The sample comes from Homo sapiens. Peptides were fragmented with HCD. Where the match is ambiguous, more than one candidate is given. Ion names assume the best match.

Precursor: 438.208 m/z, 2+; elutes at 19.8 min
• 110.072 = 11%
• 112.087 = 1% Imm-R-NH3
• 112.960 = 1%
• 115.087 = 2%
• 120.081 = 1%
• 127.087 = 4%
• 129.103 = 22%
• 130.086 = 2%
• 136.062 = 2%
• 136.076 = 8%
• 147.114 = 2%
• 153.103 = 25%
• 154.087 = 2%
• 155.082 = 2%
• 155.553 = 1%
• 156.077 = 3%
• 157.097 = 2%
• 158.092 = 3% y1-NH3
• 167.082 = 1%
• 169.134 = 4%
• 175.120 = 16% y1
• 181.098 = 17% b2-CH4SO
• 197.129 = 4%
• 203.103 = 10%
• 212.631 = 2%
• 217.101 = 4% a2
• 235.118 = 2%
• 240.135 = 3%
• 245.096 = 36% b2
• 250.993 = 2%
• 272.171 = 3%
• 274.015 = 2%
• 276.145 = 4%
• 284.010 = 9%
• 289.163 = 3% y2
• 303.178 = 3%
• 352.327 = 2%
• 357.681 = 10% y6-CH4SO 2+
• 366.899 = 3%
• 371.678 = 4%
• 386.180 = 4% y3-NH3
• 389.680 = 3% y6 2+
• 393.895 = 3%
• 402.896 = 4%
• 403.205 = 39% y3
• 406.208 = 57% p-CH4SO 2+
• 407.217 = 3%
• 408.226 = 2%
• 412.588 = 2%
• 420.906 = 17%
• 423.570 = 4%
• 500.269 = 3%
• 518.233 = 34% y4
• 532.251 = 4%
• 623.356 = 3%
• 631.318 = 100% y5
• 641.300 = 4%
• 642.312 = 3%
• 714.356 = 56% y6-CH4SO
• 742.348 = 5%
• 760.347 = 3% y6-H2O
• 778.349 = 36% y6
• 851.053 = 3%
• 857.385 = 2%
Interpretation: PM[Oxidation]IDNNR
Conf.: 99%
Mods: oxidation on M2 | Formula: C34H58N12O13S | Calculated monoisotopic mass: 874.3967 Da | Bond coverage: 6 of 6 | Source protein: Protein arginine N-methyltransferase 5 (PRMT5, O14744) | Position in protein: 528-534 | Organism: Homo sapiens | Neutral mass: 874.401 Da | Residues the ladder does not order: none